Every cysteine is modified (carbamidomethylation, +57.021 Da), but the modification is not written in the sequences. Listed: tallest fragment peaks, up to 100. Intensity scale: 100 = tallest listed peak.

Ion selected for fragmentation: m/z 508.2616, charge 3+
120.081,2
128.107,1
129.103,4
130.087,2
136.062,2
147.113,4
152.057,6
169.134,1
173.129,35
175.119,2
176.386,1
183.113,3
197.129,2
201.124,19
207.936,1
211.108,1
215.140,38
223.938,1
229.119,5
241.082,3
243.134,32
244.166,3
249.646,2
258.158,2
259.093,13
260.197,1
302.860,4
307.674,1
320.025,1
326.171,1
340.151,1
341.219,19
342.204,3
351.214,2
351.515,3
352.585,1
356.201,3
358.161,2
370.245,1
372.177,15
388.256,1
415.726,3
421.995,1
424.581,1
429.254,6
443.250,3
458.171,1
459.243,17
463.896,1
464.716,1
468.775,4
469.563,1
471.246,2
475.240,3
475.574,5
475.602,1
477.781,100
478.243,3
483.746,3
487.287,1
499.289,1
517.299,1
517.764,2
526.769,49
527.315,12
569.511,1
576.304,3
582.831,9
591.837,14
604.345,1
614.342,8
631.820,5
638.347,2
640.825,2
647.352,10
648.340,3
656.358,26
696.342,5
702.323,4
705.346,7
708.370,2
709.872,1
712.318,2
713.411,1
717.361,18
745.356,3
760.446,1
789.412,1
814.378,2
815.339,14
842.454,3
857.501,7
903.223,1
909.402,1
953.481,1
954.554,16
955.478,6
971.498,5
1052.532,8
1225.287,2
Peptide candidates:
- IEEVPPRPPS(ph)PPK (confidence 99%)
Formula: C66H108N17O22P
Calculated monoisotopic mass: 1521.7592 Da
Intensity explained: 68%
Backbone bonds with an ion: 9 of 12
Protein: Solute carrier family 15 member 2 (SLC15A2, Q16348)
Protein positions: 19-31
Protein's organism: Homo sapiens
Order not fixed by the main ion series: P6-R7, P8-S10
Peaks accounted for: 477.78 = y9-H3PO4^2, 526.77 = y9^2, 215.14 = a2, 243.13 = b2, 656.36 = y12-H3PO4^2, 201.12 = int(EV-CO), 341.22 = y3, 954.55 = y9-H3PO4, 372.18 = b3, 591.84 = y11-H3PO4^2, 259.09 = int(EE), 527.32 = y10-H3PO4^2, 1052.53 = y9, 857.50 = y8-H3PO4, 705.35 = y12^2, 429.25 = y8-H3PO4^2, 955.48 = y8, 631.82 = y11-H2O^2, 229.12 = int(EV), 696.34 = y12-H2O^2, 702.32 = y6, 129.10 = y1-H2O, 147.11 = y1, 576.30 = y10^2, 478.24 = y8^2, 241.08 = int(EE-H2O), 244.17 = y2, 443.25 = a4, 517.76 = y9-H2O^2, 712.32 = int(PPRPPS(ph)), 351.21 = int(PPR), 197.13 = int(VP), 130.09 = y1-NH3, 640.83 = y11^2, 358.16 = int(EEV), 471.25 = b4, 169.13 = int(VP-CO), 211.11 = int(EV-H2O), 326.17 = int(EVP), 604.35 = y6-H3PO4, 340.15 = int(EEV-H2O), 475.60 = parent-H3PO4^3, 760.45 = y7-H3PO4

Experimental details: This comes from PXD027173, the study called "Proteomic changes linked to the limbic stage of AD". Material from Homo sapiens was analysed. Cryostat sections lysed in SDS/DTT, alkylated, ethanol precipitated; lysines chemically acetylated with NAS-d3 for global/acetylome, or Fe(III)-IMAC phosphopeptide enrichment; tryptic digestion; nanoLC C18 on Q Exactive HF-X, top20 or top15 DDA. The sample: material: brain tissue, entorhinal cortex; clinical group: Alzheimer's disease (Braak stage III-IV); extract: Fe(III)-IMAC phosphopeptide enrichment. Digestion enzyme: trypsin. The peptide ions were fragmented by HCD.